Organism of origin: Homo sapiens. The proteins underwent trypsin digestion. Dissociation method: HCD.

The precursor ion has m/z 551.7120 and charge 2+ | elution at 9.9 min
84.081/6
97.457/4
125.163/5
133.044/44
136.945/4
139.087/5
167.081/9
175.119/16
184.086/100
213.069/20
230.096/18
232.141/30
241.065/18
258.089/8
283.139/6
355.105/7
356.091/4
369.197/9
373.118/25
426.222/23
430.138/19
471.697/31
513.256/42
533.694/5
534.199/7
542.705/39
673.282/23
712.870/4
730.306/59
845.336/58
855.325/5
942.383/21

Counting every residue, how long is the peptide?
10 residues.

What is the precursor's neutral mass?
Neutral mass: 1101.409 Da; formula: (m/z − 1.00728) × 2.

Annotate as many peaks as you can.
175.119 is y1 +R | 232.141 is y2 +G | 369.197 is y3 +H | 426.222 is y4 +G | 513.256 is y5 +S | 673.282 is y6 +C[+57.0215] | 730.306 is y7 +G | 845.336 is y8 +N[+0.9840] | 942.383 is y9 +P | 471.697 is y9(2+) | 258.089 is b2 +C[+57.0215]P | 373.118 is b3 +N[+0.9840] | 430.138 is b4 +G | 355.105 is b3-18 | 356.091 is b3-17 | 133.044 is a1 | 230.096 is a2 | 542.705 is p-18(2+)

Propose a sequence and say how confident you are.
C[+57.0215]PN[+0.9840]GC[+57.0215]SGHGR, 99%

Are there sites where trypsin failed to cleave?
Missed cleavages: none.

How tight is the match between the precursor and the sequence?
The calculated m/z equals 551.7113; accordingly, the error equals +1.3 ppm.